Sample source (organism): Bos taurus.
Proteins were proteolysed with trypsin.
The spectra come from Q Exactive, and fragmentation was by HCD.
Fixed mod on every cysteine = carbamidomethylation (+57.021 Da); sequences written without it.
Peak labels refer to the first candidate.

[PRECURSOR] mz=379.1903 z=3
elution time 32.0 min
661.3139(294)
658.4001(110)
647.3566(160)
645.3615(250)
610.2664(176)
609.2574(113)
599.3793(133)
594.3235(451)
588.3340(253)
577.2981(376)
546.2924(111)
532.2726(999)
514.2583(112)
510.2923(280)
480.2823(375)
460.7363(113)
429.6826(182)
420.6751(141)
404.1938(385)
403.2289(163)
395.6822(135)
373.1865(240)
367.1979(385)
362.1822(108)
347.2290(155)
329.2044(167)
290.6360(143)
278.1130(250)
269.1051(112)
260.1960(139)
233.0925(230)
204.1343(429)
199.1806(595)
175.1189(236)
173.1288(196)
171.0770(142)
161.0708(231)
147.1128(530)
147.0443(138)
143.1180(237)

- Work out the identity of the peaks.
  {"y1 +K": 147.1128, "y2 +L": 260.1960, "y3 +S": 347.2290, "y4 +Y": 510.2923, "y5 +H": 647.3566, "y6++ +C": 404.1938, "y7++ +L": 460.7363, "y6-NH3++": 395.6822, "b7-H2O++": 429.6826, "precursor-H2O+++": 373.1865}

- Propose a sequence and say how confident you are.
  QSLCHYSLK
Estimated confidence: 0.99

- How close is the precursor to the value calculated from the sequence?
  Error in ppm: -0.1 (calculated m/z 379.1903).